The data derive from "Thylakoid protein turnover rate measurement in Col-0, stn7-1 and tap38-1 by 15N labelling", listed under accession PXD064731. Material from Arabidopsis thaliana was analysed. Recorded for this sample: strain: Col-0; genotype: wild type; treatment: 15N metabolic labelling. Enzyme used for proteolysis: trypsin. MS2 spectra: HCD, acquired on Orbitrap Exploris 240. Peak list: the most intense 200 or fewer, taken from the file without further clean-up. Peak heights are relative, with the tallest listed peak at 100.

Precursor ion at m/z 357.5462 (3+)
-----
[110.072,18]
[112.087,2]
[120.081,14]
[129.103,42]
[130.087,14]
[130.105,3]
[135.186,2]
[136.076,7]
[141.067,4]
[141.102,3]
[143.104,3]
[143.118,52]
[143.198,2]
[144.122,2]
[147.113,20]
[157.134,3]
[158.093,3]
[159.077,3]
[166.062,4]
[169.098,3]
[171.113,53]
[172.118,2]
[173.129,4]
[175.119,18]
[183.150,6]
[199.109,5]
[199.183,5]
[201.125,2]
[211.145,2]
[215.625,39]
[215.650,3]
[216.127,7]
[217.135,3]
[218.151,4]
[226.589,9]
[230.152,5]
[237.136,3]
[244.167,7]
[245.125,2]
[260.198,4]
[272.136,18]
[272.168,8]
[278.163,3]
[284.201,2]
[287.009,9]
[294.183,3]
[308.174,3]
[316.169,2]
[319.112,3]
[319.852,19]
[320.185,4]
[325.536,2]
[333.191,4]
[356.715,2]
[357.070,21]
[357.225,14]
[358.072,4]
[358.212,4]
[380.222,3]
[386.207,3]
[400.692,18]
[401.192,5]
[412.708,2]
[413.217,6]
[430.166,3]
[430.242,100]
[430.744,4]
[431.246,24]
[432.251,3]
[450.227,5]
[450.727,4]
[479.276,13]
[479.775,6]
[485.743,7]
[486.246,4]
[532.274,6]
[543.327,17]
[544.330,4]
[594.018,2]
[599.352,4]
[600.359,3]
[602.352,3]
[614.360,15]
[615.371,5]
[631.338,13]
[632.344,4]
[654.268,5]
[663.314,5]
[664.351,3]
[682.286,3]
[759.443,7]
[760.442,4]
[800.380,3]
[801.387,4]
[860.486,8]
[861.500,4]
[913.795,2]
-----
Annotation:
- 112.087: immonium R-NH3
- 158.093: y1-NH3+
- 175.119: y1+
- 183.150: a2+
- 211.145: b2+
- 284.201: a3+
- 294.183: b3-H2O+
- 319.852: y8+++
- 320.185: y8+++ iso1
- 380.222: y6++
- 386.207: y3-NH3+
- 479.276: y8++
- 479.775: y8++ iso1
- 532.274: y4+
- 631.338: y5+
- 632.344: y5+ iso1
- 759.443: y6+
- 760.442: y6+ iso1
- 860.486: y7+
Peptide matches:
1. IPTKVEVER, probability 0.90
Elemental formula: C47H83N13O15
Calculated monoisotopic mass: 1069.6132 Da
Error: +3.4 ppm
Matched intensity: 15%
Backbone bonds with an ion: 6 of 8
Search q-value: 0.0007
Order taken from the database: E6-E8